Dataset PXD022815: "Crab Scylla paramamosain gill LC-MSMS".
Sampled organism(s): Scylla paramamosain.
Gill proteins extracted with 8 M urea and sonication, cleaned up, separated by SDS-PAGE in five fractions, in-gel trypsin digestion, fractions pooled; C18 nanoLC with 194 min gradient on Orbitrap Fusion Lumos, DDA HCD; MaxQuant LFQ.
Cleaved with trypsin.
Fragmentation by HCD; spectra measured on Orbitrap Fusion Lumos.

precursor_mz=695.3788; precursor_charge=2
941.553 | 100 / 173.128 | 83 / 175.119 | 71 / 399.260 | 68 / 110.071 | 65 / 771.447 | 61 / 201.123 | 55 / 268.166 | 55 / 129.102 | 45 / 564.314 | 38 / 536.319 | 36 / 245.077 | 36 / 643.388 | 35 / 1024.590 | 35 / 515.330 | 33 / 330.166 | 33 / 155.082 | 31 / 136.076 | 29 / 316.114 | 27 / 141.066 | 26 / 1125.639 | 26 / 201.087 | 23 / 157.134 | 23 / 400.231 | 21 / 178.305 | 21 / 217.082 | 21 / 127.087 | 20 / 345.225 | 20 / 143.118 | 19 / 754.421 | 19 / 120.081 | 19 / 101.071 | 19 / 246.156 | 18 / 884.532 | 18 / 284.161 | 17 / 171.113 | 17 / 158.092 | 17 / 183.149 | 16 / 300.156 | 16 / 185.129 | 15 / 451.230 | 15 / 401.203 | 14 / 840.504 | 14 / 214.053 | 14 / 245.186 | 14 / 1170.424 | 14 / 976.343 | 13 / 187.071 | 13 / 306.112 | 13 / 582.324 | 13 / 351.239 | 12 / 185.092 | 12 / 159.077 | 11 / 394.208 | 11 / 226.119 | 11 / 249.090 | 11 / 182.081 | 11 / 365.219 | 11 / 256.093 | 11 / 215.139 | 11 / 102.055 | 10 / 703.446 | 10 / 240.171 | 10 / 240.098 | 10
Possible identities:
- SLTM[Oxidation]GLQQGIVAR 99%
Chemical formula: C58H104N18O19S | Intensity explained: 39% | Bond coverage: 9 of 12 | From protein: H15 domain-containing protein (O3P69_012798, A0AAW0TQA1) | Residues: 139-151
Annotation: 941.553 [y9]; 173.128 [a2]; 175.119 [y1]; 771.447 [y7]; 201.123 [b2]; 643.388 [y6]; 1024.590 [y10-CH4SO]; 515.330 [y5]; 1125.639 [y11-CH4SO]; 345.225 [y3]; 754.421 [y7-NH3]; 101.071 [Imm-Q]; 246.156 [y2]; 884.532 [y8]; 284.161 [b3-H2O]; 158.092 [y1-NH3]; 306.112 [int. TM[Oxidation]G]